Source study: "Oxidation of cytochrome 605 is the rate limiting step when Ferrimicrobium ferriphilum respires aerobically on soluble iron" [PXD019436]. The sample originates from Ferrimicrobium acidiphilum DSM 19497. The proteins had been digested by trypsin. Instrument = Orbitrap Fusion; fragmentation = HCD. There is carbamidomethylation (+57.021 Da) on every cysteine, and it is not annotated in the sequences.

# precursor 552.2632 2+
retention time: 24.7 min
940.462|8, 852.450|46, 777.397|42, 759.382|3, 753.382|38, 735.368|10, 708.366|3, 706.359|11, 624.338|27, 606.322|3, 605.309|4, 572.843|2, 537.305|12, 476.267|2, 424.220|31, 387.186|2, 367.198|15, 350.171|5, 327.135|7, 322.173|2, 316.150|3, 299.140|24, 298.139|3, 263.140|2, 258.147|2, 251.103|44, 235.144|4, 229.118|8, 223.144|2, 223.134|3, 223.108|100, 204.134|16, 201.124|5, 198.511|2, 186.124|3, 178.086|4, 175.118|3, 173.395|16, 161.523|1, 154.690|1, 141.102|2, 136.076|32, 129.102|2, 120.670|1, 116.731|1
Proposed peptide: YYATEMAVR [99%]
Chemical formula: C49H74N12O15S | Calculated monoisotopic mass: 1102.5117 Da | Precursor mass error: +0.1 ppm | Bond coverage: 6 of 8 | Organism: Ferrimicrobium acidiphilum | Neutral mass: 1102.512 Da | Residues whose order the peaks leave open: M6-V8
Ion assignments:
777.397  y7
136.076  Imm-Y
299.140  a2
706.359  y6
940.462  y8
327.135  b2
605.309  y5
175.118  y1
759.382  y7-H2O
476.267  y4